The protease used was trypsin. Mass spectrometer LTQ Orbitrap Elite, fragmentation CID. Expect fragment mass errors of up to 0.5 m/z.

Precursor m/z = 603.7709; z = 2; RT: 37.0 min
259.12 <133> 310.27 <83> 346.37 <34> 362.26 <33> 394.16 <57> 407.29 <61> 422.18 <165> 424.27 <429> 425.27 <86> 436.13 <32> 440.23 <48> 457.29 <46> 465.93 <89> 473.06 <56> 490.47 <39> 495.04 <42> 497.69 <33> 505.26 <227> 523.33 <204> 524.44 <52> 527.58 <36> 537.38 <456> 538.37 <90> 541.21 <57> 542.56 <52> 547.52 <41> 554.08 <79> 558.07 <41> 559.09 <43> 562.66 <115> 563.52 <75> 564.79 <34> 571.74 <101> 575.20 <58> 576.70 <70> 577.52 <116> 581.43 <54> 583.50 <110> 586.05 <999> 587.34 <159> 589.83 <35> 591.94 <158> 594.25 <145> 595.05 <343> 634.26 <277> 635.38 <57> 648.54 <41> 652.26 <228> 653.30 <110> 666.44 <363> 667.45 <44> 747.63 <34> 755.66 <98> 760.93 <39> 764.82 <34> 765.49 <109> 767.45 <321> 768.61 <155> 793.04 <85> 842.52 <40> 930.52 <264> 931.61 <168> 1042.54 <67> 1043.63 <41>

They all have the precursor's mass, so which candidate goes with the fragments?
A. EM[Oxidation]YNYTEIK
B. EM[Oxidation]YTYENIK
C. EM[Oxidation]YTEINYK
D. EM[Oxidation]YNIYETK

C; EM[Oxidation]YTEINYK. Tally of matched b and y ions: 7 for A, 6 for B, 9 for C and 7 for D.

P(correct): 0.99
Peaks accounted for: b2-H2O+ (259.12); y2+ (310.27); y3-NH3+ (407.29); b3-H2O+ (422.18); y3+ (424.27); y3+ M+1 (425.27); b3+ (440.23); y7++ (465.93); b4-H2O+ (523.33); b4-H2O+ M+1 (524.44); y4+ (537.38); y4+ M+1 (538.37); b4+ (541.21); p-H2O++ (595.05); b5-H2O+ (652.26); b5-H2O+ M+1 (653.30); y5+ (666.44); y5+ M+1 (667.45); y6+ (767.45); y6+ M+1 (768.61); y7+ (930.52); y7+ M+1 (931.61); b8-H2O+ (1042.54); b8-H2O+ M+1 (1043.63)